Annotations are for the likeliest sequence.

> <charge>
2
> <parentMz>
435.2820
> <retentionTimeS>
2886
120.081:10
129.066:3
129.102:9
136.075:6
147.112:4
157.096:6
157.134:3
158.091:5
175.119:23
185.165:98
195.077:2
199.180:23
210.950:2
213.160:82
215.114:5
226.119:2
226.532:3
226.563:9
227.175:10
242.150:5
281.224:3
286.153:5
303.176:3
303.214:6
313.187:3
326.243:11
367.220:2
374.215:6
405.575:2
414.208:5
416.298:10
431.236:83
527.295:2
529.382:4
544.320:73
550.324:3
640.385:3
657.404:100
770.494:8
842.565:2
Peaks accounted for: 129.066 is GA internal, 158.091 is y1-NH3, 175.119 is y1, 185.165 is a2, 199.180 is II-CO internal, 213.160 is b2, 215.114 is y2-NH3, 227.175 is II internal, 242.150 is LGA internal, 286.153 is y3-NH3, 303.176 is y3, 313.187 is LGAA internal, 326.243 is b3, 374.215 is y4, 414.208 is y5-NH3, 431.236 is y5, 527.295 is y6-NH3, 544.320 is y6, 657.404 is y7, 770.494 is y8
Match: VIILGAAGR
ID confidence: secure
Error: +0.0 ppm | Explained intensity: 86% | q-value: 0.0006 | Protein: GTPase (CBS1_02390, A0ABX5QQP5) | Position in protein: 8-16 | Species: Fervidobacterium changbaicum | Observed mass: 868.549 Da | Order taken from the database: A7-G8

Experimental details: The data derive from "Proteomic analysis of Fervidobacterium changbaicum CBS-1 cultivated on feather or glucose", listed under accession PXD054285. The sample originates from Fervidobacterium changbaicum. Sample details: strain: CBS-1; genome: CP026721. The digestion used trypsin. Instrument: Orbitrap Exploris 480.